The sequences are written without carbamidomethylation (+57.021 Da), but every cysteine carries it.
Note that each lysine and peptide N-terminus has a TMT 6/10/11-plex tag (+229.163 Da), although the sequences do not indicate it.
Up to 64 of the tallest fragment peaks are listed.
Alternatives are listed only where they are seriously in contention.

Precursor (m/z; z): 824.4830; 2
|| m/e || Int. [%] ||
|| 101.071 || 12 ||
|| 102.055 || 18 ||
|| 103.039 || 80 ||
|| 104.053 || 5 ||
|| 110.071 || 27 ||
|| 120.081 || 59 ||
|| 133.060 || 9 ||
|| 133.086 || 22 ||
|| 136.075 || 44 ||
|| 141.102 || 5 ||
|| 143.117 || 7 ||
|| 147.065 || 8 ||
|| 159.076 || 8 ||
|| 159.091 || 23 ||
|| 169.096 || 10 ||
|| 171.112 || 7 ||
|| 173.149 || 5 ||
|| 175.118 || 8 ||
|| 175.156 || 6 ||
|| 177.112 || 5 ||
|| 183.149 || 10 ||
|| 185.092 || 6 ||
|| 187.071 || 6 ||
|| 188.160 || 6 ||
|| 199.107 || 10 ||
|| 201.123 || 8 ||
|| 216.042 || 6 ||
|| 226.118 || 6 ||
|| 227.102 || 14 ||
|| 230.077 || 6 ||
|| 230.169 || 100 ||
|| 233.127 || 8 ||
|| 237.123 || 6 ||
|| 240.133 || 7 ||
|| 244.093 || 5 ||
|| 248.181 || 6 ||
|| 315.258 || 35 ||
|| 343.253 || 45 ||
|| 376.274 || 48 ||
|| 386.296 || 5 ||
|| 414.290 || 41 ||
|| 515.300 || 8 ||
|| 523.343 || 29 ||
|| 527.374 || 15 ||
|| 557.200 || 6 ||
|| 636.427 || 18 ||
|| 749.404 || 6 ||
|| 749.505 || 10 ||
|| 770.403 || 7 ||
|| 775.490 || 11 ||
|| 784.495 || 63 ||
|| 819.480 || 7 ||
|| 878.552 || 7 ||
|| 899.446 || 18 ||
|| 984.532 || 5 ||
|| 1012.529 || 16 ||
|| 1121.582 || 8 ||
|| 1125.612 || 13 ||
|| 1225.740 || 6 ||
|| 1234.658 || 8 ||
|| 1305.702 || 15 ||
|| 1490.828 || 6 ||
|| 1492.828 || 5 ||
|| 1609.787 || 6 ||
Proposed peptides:
- IAIY(+79.97)ELLFK - 90%
Monoisotopic mass: 1646.9454 Da
Intensity explained: 56%
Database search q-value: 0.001
Measured neutral mass: 1646.951 Da
Assigned peaks: 230.169 is cleaved tag | 120.081 is immonium F | 376.274 is y1 | 343.253 is b1 | 136.075 is immonium Y | 414.290 is b2 | 315.258 is a1 | 523.343 is y2 | 102.055 is immonium E | 636.427 is y3 | 899.446 is b5 | 1012.529 is b6 | 527.374 is b3 | 1305.702 is y8 | 1125.612 is b7 | 775.490 is precursor-H3PO4++ | 749.505 is y4 | 1234.658 is y7 | 1121.582 is y6 | 878.552 is y5 | 770.403 is b4 | 216.042 is immonium Y(ph) | 557.200 is internal-AIY(+79.97)E | 386.296 is a2 | 984.532 is a6

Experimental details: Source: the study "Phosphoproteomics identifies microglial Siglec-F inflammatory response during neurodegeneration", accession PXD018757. The biological material was derived from Mus musculus. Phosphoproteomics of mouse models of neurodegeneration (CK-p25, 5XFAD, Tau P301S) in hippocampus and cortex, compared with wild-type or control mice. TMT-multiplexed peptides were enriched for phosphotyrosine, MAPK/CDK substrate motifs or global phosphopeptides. Sample details: method: TMT labelled, phosphopeptide enrichment, LC-MS/MS; extract: phosphotyrosine enrichment. Cleaved with trypsin. These are HCD spectra.